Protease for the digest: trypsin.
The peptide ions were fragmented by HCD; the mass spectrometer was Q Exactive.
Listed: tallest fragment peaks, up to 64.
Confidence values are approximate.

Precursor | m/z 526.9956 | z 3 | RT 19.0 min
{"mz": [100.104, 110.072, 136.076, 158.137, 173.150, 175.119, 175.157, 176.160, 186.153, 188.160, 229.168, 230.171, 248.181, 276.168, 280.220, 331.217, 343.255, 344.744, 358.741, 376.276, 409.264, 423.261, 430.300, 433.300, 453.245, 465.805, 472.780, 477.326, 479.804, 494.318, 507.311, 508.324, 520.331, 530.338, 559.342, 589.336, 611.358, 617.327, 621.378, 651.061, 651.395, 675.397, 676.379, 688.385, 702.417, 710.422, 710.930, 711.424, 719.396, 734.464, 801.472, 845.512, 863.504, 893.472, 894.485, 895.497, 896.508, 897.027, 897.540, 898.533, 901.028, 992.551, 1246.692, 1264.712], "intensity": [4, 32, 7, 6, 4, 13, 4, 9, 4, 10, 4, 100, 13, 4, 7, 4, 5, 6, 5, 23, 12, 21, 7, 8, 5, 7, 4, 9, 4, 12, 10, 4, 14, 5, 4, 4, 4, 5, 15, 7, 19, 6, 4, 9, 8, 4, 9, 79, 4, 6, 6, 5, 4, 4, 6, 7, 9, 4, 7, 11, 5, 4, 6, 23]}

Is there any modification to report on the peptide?
Yes, a TMT 6/10/11-plex tag on the N-terminus, a TMT 6/10/11-plex tag on K1 and a TMT 6/10/11-plex tag on K8.

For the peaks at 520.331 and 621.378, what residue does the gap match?
Subtraction gives 101.047, which matches the residue mass of threonine (T) (101.048).

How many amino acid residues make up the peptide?
8 amino acid residues.

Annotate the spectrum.
m/z 376.276: y1
m/z 433.300: y2
m/z 520.331: y3
m/z 621.378: y4
m/z 734.464: y5
m/z 863.504: y6
m/z 992.551: y7
m/z 358.741: b2 2+
m/z 845.512: b3
m/z 423.261: b3 2+
m/z 479.804: b4 2+
m/z 230.171: intact tag

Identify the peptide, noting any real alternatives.
(tmt)-K(tmt)EEITSGK(tmt)
Match probability: 99%

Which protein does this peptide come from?
Myosin-2 (MYH2, Q9UKX2), residues 207 to 214.

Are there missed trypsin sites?
1 missed: after K1.

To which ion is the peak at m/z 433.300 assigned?
For m/z 433.300, the assignment is y2: the last 2 residues (GK), charge 1+.